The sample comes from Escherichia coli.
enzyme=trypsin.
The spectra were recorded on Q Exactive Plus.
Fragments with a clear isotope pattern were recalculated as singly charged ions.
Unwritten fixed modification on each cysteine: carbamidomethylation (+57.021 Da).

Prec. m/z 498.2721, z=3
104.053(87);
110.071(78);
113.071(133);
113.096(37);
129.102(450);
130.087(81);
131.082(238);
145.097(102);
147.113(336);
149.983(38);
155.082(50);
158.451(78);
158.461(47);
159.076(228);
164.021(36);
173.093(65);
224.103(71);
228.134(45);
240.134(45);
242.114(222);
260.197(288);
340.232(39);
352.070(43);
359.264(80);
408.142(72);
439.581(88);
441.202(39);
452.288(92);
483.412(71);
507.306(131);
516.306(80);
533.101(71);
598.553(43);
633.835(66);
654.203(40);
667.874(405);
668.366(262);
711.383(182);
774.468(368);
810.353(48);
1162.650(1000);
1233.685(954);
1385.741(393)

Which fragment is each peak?
y1	147.113
y2	260.197
y3	359.264
y7	774.468
y9++	516.306
y10	1162.650
y11	1233.685
y12++	667.874
y13++	711.383
b2	159.076
y1-H2O	129.102
y1-NH3	130.087
y9-H2O++	507.306
b3-H2O	242.114
a2	131.082
internal TA-CO	145.097
internal TA-H2O	155.082
internal TA	173.093
imm M	104.053

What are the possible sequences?
ASTAMEKSNTIVLK [99%]

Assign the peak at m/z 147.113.
m/z 147.113 is labelled y1, which refers to the last residue (K), charge 1+.

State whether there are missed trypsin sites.
1 left uncut: after K7.